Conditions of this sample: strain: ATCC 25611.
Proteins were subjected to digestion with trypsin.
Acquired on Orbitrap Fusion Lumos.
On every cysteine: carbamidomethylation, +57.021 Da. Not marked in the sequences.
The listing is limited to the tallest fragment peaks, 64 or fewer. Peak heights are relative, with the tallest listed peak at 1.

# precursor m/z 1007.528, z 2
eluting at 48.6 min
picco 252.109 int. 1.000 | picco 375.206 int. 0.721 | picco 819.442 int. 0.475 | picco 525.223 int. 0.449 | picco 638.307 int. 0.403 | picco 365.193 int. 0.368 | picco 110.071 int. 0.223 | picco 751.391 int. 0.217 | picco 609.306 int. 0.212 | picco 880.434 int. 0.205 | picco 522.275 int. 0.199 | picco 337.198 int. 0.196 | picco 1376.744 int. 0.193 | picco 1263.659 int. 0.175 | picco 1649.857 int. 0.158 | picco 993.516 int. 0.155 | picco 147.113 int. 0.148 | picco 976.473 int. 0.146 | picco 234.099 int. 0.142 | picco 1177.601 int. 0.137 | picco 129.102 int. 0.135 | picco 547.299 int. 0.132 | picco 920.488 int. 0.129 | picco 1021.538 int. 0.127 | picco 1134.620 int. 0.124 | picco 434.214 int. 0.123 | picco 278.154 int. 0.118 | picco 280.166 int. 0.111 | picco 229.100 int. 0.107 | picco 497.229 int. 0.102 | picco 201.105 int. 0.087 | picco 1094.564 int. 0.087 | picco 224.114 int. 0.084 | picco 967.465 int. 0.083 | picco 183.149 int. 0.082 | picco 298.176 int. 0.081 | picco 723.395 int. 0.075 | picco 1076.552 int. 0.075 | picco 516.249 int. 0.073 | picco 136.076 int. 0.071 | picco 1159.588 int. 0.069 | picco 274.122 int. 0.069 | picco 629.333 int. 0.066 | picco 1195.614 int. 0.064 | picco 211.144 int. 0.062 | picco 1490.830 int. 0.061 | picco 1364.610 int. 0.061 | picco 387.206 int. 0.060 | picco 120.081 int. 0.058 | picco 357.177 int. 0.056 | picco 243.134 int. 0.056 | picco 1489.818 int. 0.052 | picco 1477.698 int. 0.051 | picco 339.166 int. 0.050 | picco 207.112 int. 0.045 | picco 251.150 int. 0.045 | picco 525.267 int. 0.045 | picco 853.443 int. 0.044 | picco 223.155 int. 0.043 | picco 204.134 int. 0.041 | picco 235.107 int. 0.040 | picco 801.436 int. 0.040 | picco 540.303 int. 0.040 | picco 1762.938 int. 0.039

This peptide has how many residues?
It contains 18 residues.

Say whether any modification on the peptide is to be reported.
None to report.

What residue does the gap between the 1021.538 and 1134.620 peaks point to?
gap=113.082; residue=leucine or isoleucine (L/I); residue mass=113.084

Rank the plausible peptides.
GGHLCIIELTTPISFPMK
Match probability: 99%
Next best: none

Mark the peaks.
147.113,y1 +K
278.154,y2 +M
375.206,y3 +P
522.275,y4 +F
609.306,y5 +S
819.442,y7 +PI
920.488,y8 +T
1021.538,y9 +T
1134.620,y10 +L
1263.659,y11 +E
1376.744,y12 +I
1649.857,y14 +CI
1762.938,y15 +L
252.109,b3 +GGH
365.193,b4 +L
525.223,b5 +C
638.307,b6 +I
751.391,b7 +I
880.434,b8 +E
993.516,b9 +L
1094.564,b10 +T
1195.614,b11 +T
129.102,y1-H2O
801.436,y7-H2O
234.099,b3-H2O
1076.552,b10-H2O
1177.601,b11-H2O
224.114,a3
337.198,a4
497.229,a5
723.395,a7
183.149,int. PI-CO
201.105,int. PM-CO
207.112,int. SF-CO
211.144,int. PI
223.155,int. HL-CO
229.100,int. PM
235.107,int. SF
243.134,int. IE
251.150,int. HL
274.122,int. LC
280.166,int. PIS-H2O
298.176,int. PIS
387.206,int. LCI
516.249,int. CIIE
110.071,H immonium
120.081,F immonium

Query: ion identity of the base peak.
It is b3 at m/z 252.109: the first 3 residues (GGH), charge 1+.

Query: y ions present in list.
y1, y2, y3, y4, y5, y7, y8, y9, y10, y11, y12, y14 and y15.

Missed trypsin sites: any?
No.